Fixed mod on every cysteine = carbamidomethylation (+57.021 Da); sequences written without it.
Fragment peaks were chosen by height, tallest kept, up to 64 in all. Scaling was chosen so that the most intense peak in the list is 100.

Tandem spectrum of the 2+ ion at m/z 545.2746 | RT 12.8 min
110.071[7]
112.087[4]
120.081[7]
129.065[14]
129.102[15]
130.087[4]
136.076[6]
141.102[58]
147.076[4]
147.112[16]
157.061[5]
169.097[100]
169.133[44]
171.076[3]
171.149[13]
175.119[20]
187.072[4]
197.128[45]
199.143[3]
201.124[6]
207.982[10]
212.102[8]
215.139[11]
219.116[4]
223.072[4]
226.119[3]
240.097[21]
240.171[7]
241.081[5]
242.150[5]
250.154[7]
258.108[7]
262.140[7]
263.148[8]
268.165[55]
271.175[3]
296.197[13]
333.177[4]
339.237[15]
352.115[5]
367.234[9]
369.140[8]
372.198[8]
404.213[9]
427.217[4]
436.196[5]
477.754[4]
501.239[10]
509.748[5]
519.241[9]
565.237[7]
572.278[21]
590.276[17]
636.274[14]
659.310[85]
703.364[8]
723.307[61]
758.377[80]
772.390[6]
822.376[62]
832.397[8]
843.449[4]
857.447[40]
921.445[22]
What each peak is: [(175.119, "y1+"), (436.196, "y3+"), (565.237, "y4+"), (636.274, "y5+"), (723.307, "y6+"), (822.376, "y7+"), (921.445, "y8+"), (509.748, "y9++"), (169.097, "b2+"), (268.165, "b3+"), (367.234, "b4+"), (372.198, "y3-CH4SO+"), (572.278, "y5-CH4SO+"), (659.310, "y6-CH4SO+"), (758.377, "y7-CH4SO+"), (857.447, "y8-CH4SO+"), (477.754, "y9-CH4SO++"), (501.239, "y9-NH3++"), (250.154, "b3-H2O+"), (141.102, "a2+"), (240.171, "a3+"), (339.237, "a4+"), (169.133, "internal PV-CO"), (171.149, "internal VV-CO"), (197.128, "internal PV"), (199.143, "internal VV"), (296.197, "internal PVV"), (112.087, "Imm-R-NH3")]
Proposed peptide: APVVSAENM[Oxidation]R
Assignment confidence: near certain
Modified residues: oxidation on M9 | Molecular formula: C44H76N14O16S | Monoisotopic mass: 1088.5284 Da | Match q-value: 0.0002

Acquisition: Enzymatic digestion was performed using trypsin. Which instrument and fragmentation? Q Exactive and HCD.